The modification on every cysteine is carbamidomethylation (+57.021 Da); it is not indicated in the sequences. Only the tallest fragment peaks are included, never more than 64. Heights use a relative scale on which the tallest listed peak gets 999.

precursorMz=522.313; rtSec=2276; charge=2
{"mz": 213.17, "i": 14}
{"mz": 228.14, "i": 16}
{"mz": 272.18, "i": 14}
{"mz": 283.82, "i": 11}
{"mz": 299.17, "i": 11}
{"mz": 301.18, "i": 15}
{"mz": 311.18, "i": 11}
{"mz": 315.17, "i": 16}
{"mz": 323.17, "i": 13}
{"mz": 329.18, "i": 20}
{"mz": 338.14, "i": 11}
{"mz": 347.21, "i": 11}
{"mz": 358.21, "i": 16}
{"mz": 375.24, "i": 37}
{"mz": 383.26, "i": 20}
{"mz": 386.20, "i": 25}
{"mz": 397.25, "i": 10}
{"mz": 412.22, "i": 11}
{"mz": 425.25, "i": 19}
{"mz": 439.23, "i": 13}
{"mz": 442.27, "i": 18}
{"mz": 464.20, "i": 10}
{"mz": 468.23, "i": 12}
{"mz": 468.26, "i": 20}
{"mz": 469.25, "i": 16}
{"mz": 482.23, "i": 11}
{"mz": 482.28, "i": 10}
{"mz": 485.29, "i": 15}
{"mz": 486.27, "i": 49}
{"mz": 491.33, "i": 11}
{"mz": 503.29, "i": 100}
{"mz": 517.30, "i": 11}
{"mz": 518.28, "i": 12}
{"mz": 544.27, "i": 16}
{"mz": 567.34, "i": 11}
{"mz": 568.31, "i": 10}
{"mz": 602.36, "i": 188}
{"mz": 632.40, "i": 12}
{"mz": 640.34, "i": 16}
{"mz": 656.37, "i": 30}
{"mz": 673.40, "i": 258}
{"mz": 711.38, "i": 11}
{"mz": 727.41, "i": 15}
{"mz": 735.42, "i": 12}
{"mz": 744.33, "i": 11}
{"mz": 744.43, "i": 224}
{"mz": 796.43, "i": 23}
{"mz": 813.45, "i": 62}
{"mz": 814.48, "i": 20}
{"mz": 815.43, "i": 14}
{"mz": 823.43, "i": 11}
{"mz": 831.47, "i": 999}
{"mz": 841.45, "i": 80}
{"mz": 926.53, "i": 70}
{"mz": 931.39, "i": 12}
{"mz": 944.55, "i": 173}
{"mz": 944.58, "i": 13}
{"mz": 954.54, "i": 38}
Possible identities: {"VLSAAVQSLR": "99%"}
Modified residues: none; Molecular formula: C45H82N14O14; Calculated monoisotopic mass: 1042.6135 Da; Explained intensity: 78%; Bonds covered: 7 of 9; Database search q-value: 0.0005; Observed mass: 1042.611 Da; Stretches of unproven order: S8-R10
Fragment ions:
228.14,int(VQ)
299.17,int(AVQ)
315.17,int(VQS)
358.21,y3-NH3
375.24,y3
442.27,b5
485.29,y4-H2O
486.27,y4-NH3
503.29,y4
602.36,y5
656.37,y6-NH3
673.40,y6
727.41,y7-NH3
744.43,y7
813.45,y8-H2O
831.47,y8
926.53,y9-H2O
944.55,y9

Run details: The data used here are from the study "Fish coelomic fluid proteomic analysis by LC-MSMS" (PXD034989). The peptides come from proteins digested with trypsin. Data were collected on timsTOF Pro.